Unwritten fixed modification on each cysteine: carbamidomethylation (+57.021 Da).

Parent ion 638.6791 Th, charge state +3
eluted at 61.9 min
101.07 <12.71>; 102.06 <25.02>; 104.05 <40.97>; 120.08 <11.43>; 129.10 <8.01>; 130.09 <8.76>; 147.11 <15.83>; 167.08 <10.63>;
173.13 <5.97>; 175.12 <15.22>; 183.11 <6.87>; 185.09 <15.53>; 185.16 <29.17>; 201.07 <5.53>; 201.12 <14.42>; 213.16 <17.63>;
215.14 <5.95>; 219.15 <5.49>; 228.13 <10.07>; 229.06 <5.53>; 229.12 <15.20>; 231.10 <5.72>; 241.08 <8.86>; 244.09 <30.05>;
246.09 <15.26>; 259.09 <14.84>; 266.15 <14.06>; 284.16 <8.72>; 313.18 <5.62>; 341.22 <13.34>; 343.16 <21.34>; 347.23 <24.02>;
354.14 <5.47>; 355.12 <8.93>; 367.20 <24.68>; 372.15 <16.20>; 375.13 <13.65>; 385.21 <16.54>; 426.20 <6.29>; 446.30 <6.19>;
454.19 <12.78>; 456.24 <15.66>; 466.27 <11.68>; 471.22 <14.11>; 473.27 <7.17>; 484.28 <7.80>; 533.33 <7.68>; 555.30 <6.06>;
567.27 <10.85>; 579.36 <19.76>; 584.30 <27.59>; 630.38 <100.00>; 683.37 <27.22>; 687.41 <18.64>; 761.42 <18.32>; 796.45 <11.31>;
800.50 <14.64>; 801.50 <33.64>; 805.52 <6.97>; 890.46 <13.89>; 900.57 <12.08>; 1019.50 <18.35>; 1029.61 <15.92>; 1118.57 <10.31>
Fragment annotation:
630.38	y6
104.05	imm(M)
244.09	QD internal
185.16	a2
584.30	b5
683.37	b6
102.06	imm(E)
347.23	y3
343.16	VQD internal
1019.50	y9
761.42	y7
213.16	b2
385.21	PSVT internal
372.15	QDQ internal
147.11	y1
456.24	b4
185.09	PS internal
229.12	VE internal
259.09	EE internal
201.12	VT internal
471.22	VQDQ internal
266.15	PSV-H2O internal
890.46	y8
341.22	b3
101.07	imm(Q)
796.45	b7
567.27	b5-NH3
167.08	PS-H2O internal
1118.57	y10
228.13	VQ internal
241.08	EE-H2O internal
130.09	y1-NH3
284.16	PSV internal
129.10	y1-H2O
484.28	PSVTV internal
533.33	y5
183.11	VT-H2O internal
446.30	y4
173.13	VT-CO internal
215.14	y4-NH3^2+
231.10	EE-CO internal
Proposed peptide: LVQDQVLVEEMPSVTVK, probability 0.99
Modified residues: none
Intensity explained: 71%
Backbone bonds with an ion: 14 of 16
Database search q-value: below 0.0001
Stretches of unproven order: L1-V2, T15-V16

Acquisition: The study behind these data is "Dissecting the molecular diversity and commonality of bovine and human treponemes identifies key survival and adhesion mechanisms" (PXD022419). Sample details: material: cell pellet. The digestion used trypsin. Data acquired on Q Exactive.